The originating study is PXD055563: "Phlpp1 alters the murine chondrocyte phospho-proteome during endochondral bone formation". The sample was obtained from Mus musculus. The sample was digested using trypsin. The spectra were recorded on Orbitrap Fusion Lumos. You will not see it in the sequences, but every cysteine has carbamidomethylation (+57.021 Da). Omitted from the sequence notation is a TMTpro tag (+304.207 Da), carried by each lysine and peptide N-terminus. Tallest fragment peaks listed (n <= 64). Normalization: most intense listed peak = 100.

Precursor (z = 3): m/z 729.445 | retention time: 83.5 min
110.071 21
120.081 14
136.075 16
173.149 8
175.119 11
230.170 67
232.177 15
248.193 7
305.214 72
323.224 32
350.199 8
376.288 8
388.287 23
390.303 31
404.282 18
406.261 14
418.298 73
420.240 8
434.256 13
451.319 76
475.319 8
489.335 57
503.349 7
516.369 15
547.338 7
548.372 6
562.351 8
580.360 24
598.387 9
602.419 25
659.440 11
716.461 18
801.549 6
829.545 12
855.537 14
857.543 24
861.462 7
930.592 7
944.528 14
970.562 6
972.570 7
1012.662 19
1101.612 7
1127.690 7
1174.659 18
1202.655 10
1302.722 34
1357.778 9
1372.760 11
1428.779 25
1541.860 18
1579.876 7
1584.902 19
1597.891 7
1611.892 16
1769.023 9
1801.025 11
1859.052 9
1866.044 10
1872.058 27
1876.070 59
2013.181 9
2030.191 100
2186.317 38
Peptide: LALGGLTEDKEK
Conf.: near certain
Competing matches: n/a
Chemical formula: C79[13C]21H171N17[15N]6O29
Intensity explained: 41%
Cleavages seen: 11 of 11
Taxon: Mus musculus
Stretches of unproven order: none
Labelled peaks: {"y1": 451.319, "b1": 418.298, "whole tag": 305.214, "b2": 489.335, "parent": 2186.317, "a1": 390.303, "b3": 602.419, "y2": 580.360, "y3": 1012.662, "y9": 1584.902, "b5": 716.461, "b9": 1174.659, "b6": 829.545, "b4": 659.440, "y11": 1769.023, "y6": 1357.778, "y2-H2O": 562.351, "b7": 930.592, "y4": 1127.690, "a6": 801.549}